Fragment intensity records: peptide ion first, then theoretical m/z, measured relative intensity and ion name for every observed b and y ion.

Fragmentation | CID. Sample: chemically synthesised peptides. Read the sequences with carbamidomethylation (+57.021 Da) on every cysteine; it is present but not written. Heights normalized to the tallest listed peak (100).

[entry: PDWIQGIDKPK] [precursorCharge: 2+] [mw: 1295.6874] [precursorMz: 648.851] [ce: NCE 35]
M/Z          I(rel)       Annotation
542.811      100          y9^2+
640.309      67           b5
925.441      56           b8
372.261      55           y3
399.166      51           b3
657.393      43           y6
785.452      42           y7
898.536      34           y8
600.325      30           y10^2+
600.372      30           y5
244.166      22           y2
1084.615     22           y9
512.250      19           b4
1053.536     17           b9
487.287      16           y4
810.414      13           b7
213.087      9            b2
1150.589     8            b10
697.330      6            b6
575.798      4            b10^2+
527.272      4            b9^2+
1199.642     4            y10
449.771      2            y8^2+
393.229      2            y7^2+
329.200      1            y6^2+

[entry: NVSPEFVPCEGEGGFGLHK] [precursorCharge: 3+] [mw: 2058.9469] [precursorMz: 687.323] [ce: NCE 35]
M/Z          I(rel)       Annotation
923.925      100          y17^2+
880.409      59           y16^2+
214.119      5            b2
644.293      4            y12^2+
301.151      3            b3
301.176      3            y5^2+
767.361      1            y14^2+
1287.579     1            y12
831.883      1            y15^2+
773.383      1            b7
715.389      1            y7
658.367      1            y6
284.172      1            y2
693.827      1            y13^2+
901.453      1            y9
844.431      1            y8
870.436      1            b8
957.428      1            b18^2+
973.459      1            y18^2+
1030.466     1            b9
1030.495     1            y10
601.346      1            y5
451.230      1            y9^2+
454.277      1            y4
527.246      1            b5
358.198      1            y7^2+
515.751      1            y10^2+
1159.509     1            b10
398.203      1            b4
397.256      1            y3
1190.526     1            y11
199.132      1            y3^2+
1345.573     1            b12

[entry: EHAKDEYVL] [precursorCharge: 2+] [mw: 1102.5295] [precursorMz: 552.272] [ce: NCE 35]
M/Z          I(rel)       Annotation
486.725      100          b8^2+
837.435      17           y7
873.374      12           b7
231.170      8            y2
267.109      7            b2
972.442      7            b8
437.190      7            b7^2+
710.310      5            b6
766.398      5            y6
419.221      4            y7^2+
338.146      3            b3
581.268      2            b5
394.234      2            y3
523.276      2            y4
466.241      1            b4
355.659      1            b6^2+
638.303      1            y5
974.494      1            y8
291.138      1            b5^2+

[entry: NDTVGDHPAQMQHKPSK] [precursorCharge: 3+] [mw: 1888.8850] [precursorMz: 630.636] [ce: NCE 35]
M/Z          I(rel)       Annotation
730.857      100          y13^2+
830.915      84           y15^2+
780.355      78           b14^2+
780.391      78           y14^2+
644.833      15           y11^2+
576.303      11           y10^2+
230.077      10           b2
230.150      10           y4^2+
331.125      10           b3
331.198      10           y3
888.428      8            y16^2+
702.346      7            y12^2+
596.352      6            y5
872.397      4            b16^2+
602.242      3            b6
430.193      2            b4
716.307      2            b13^2+
739.301      2            b7
459.293      2            y4
855.451      2            y7
907.390      1            b9
487.215      1            b5
724.410      1            y6
1151.599     1            y10
492.258      1            y8^2+
428.229      1            y7^2+
647.778      1            b12^2+
298.679      1            y5^2+
1054.546     1            y9
836.353      1            b8
234.145      1            y2
518.228      1            b10^2+
1035.449     1            b10
983.509      1            y8
583.748      1            b11^2+
1166.490     1            b11
527.777      1            y9^2+
1294.548     1            b12
454.199      1            b9^2+
1288.658     1            y11
1431.607     1            b13
370.154      1            b7^2+
1460.706     1            y13
1403.685     1            y12
418.680      1            b8^2+

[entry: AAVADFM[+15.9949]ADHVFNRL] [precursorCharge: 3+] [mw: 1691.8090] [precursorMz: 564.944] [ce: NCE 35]
M/Z          I(rel)       Annotation
726.340      100          y12^2+
775.875      65           y13^2+
690.822      45           y11^2+
633.308      7            y10^2+
242.150      6            b3
313.187      3            b4
811.393      2            y14^2+
486.257      2            y8^2+
428.214      2            b5
549.314      2            y4
393.224      1            y6^2+
450.738      1            y7^2+
722.318      1            b7
402.246      1            y3
559.774      1            y9^2+
648.383      1            y5
908.382      1            b9
575.282      1            b6
523.224      1            b10^2+
646.292      1            b12^2+
781.364      1            b14^2+
785.442      1            y6
793.355      1            b8
1045.441     1            b10
971.506      1            y8
900.469      1            y7
572.758      1            b11^2+
275.161      1            y4^2+
703.314      1            b13^2+
288.203      1            y2
1144.509     1            b11